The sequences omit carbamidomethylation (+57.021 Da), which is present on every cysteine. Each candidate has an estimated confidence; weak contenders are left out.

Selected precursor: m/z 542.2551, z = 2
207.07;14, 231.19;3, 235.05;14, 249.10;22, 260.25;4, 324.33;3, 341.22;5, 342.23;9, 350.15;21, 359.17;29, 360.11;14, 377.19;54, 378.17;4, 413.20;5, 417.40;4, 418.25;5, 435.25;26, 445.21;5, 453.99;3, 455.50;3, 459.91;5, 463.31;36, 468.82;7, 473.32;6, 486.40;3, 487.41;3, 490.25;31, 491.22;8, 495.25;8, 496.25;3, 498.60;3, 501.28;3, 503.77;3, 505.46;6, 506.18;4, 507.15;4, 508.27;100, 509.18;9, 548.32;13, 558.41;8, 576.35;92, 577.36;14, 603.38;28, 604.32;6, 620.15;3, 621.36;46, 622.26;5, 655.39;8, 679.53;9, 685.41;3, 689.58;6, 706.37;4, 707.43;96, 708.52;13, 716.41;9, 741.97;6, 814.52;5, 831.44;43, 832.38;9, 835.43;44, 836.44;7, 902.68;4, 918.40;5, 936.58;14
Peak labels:
249.10	y2
377.19	y3
508.27	y4
621.36	y5
235.05	b2
350.15	b3
463.31	b4
576.35	b5
707.43	b6
835.43	b7
936.58	b8
231.19	y2-H2O
359.17	y3-H2O
603.38	y5-H2O
716.41	y6-H2O
445.21	b4-H2O
558.41	b5-H2O
918.40	b8-H2O
207.07	a2
435.25	a4
548.32	a5
378.17	y3 iso1
509.18	y4 iso1
577.36	b5 iso1
622.26	y5 iso1
708.52	b6 iso1
836.44	b7 iso1
Candidate peptides: {"YADILMQTE": "99%"}
Matched intensity: 74% | Cleavages seen: 7 of 8 | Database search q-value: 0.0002 | From protein: Small ribosomal subunit protein uS5 (rps2, O74892) | Location: 242-250 | Observed mass: 1082.496 Da | Order taken from the database: Y1-A2

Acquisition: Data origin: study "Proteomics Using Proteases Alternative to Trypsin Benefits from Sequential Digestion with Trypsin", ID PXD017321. The biological source of the sample is Schizosaccharomyces pombe OY26. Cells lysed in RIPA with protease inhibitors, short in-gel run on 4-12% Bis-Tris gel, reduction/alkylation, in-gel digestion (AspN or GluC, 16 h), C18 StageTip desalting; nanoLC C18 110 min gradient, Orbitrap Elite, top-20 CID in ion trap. Sample conditions: strain: oy26; material: whole cell lysate; extract: in-gel digest with GluC. The digest was prepared with Glu-C. Fragment spectra were generated by CID and measured on LTQ Orbitrap Elite. Fragment masses are of low resolution, good to about 0.5 m/z.